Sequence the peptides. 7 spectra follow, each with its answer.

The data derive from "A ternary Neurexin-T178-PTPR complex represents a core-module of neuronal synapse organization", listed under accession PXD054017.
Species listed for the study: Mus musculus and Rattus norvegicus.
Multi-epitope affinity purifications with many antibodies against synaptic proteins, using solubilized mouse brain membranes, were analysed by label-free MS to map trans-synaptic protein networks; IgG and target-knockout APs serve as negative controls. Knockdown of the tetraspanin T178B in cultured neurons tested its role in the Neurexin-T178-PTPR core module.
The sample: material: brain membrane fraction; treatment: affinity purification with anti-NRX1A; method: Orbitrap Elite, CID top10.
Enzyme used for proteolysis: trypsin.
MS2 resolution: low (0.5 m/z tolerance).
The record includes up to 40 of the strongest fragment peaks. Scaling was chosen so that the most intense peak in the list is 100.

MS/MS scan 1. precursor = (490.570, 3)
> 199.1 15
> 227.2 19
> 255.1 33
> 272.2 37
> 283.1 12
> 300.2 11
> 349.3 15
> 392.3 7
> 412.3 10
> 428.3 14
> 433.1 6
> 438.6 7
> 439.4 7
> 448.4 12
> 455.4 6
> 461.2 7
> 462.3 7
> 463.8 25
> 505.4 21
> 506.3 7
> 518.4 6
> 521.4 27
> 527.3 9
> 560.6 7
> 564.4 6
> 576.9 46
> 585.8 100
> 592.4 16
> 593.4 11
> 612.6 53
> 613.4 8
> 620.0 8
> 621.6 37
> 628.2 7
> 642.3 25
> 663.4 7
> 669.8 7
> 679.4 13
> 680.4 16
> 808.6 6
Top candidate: WLEDANLHVC(+57.02)GR [high]
Modified residues: carbamidomethylation on C10 | Molecular formula: C63H96N20O19S | Intensity explained: 44% | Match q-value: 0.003
Assignments: y10 2+ (585.8); y10-H2O 2+ (576.9); a2 (272.2); y9 2+ (521.4); y11 2+ (642.3); y8 2+ (463.8); y7 2+ (428.3); b2 (300.2); b10 2+ (620.0); y5 (628.2); y3 (392.3)

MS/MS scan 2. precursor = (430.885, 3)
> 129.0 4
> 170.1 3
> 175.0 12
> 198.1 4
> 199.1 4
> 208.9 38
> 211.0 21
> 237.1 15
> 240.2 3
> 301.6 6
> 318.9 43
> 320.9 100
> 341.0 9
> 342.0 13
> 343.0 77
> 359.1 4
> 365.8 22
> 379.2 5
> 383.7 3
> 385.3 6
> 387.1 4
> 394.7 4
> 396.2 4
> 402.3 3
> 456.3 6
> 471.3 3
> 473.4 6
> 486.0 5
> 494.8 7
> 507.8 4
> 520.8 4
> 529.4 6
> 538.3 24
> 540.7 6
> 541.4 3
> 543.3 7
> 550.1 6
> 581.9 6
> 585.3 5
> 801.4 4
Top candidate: QSSEEKEAARR [high]
Modified residues: none | Molecular formula: C50H87N19O21 | Intensity explained: 25% | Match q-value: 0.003
Assignments: y9 2+ (538.3); y6 2+ (365.8); y4 2+ (237.1); y1 (175.0); b5-H2O (543.3); y8 2+ (494.8); y5 2+ (301.6); y10 2+ (581.9); y4 (473.4); y4-NH3 (456.3); y3-NH3 (385.3); b2-NH3 (199.1); b2-H2O (198.1); y3 (402.3)

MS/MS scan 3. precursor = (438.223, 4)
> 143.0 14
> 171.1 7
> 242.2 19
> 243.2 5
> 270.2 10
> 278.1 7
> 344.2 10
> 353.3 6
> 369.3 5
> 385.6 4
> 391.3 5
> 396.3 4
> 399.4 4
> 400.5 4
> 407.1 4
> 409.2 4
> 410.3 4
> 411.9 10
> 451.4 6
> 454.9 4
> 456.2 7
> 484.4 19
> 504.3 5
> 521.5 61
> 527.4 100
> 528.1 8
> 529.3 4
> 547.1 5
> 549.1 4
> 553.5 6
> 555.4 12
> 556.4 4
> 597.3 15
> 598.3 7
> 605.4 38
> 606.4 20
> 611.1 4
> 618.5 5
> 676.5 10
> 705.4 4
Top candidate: GIEVMDKEGHVVGHSR [high]
Modified residues: none | Molecular formula: C73H120N24O24S | Intensity explained: 51% | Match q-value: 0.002 | Species: Mus musculus
Assignments: y14 3+ (527.4); y14-H2O 3+ (521.5); y13 3+ (484.4); a2 (143.0); y5 (555.4); y12 2+ or b13 2+ (676.5); y4 (456.2); b2 (171.1); y10 2+ (553.5); y5 13C (556.4); y11 2+ (611.1)

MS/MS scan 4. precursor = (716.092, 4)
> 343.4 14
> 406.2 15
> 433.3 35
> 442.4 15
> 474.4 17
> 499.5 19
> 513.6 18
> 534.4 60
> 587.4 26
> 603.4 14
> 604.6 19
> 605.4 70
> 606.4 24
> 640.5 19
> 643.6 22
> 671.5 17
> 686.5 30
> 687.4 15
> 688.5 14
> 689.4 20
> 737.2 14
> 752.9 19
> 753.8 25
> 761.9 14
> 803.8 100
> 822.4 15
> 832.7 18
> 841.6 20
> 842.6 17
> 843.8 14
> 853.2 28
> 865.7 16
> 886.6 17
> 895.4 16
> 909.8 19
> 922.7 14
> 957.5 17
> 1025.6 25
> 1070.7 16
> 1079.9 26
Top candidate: LDSEASAHTLPEDTLTFEEAVATNSGR [fairly high]
Modified residues: none | Molecular formula: C120H189N33O48 | Intensity explained: 46% | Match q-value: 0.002 | Species: Mus musculus
Assignments: y6 (605.4); y5 (534.4); y4 (433.3); y7-H2O (686.5); b20 2+ (1079.9); y6-H2O (587.4); b10 (1025.6); y6 13C (606.4); b16 2+ (841.6); b16-H2O 2+ (832.7); b10 2+ (513.6); y9-H2O (886.6); b20-H2O 2+ (1070.7); y7-H2O 13C (687.4); b8 2+ (406.2); b6 (603.4)

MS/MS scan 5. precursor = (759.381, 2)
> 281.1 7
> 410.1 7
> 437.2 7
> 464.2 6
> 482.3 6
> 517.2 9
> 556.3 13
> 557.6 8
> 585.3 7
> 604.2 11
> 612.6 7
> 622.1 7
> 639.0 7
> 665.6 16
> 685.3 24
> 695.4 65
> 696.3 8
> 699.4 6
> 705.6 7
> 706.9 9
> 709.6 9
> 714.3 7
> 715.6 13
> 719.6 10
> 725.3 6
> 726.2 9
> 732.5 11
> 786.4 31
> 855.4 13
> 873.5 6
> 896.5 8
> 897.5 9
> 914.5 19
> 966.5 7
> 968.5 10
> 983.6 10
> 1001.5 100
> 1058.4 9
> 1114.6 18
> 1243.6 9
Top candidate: STSQLSQTESGHKK [high]
Modified residues: none | Molecular formula: C61H104N20O25 | Intensity explained: 55% | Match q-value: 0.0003
Assignments: y9 (1001.5); y7 (786.4); y6 (685.3); y8 (914.5); y10 (1114.6); y12 2+ (665.6); y5 (556.3); b7 (732.5); b6 (604.2); y9-H2O (983.6); b12 (1243.6); y8-NH3 (897.5); b5 (517.2); y13-H2O 2+ (706.9); y8-H2O (896.5); b7-H2O (714.3)

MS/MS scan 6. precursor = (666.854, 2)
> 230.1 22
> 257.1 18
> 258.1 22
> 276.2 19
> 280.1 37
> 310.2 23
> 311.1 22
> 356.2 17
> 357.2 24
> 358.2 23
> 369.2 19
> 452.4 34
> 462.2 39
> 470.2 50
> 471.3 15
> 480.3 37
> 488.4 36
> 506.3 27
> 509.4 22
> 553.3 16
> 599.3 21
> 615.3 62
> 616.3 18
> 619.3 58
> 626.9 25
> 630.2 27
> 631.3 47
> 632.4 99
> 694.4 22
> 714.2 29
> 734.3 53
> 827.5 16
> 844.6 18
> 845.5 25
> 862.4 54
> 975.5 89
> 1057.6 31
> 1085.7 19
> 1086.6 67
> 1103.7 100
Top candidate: TKQLQDLTEEK [high]
Modified residues: none | Molecular formula: C56H97N15O22 | Intensity explained: 47% | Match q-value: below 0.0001
Assignments: y9 (1103.7); y8 (975.5); y5 (619.3); y7 (862.4); y6 (734.3); y8 2+ (488.4); b9 (1057.6); b6 (714.2); y4 (506.3); y7-NH3 (845.5); b3 (358.2); y5 2+ (310.2); y2-H2O (258.1); b2 (230.1); b5 (599.3); y2 (276.2); b7 (827.5); b4 (471.3)

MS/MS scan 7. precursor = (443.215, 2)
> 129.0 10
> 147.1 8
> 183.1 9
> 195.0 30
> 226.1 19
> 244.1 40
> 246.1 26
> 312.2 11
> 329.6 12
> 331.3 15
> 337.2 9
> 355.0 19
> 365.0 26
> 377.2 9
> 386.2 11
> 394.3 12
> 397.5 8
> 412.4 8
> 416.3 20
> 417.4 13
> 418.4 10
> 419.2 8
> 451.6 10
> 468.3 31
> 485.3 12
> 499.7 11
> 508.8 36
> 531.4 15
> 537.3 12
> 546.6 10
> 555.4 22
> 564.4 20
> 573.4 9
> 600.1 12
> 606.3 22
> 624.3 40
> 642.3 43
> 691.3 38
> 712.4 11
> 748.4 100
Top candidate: HGC(+57.02)LSSPK [high]
Modified residues: carbamidomethylation on C3 | Molecular formula: C36H60N12O12S | Intensity explained: 55% | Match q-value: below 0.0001 | Species: Mus musculus
Assignments: y7 (748.4); b6 (642.3); b6-H2O (624.3); y2 (244.1); y6 (691.3); b4 (468.3); b2 (195.0); b5 (555.4); b3 (355.0); y3 (331.3); y5 (531.4); b5-H2O (537.3); y1-H2O (129.0); b3-H2O (337.2); y1 (147.1)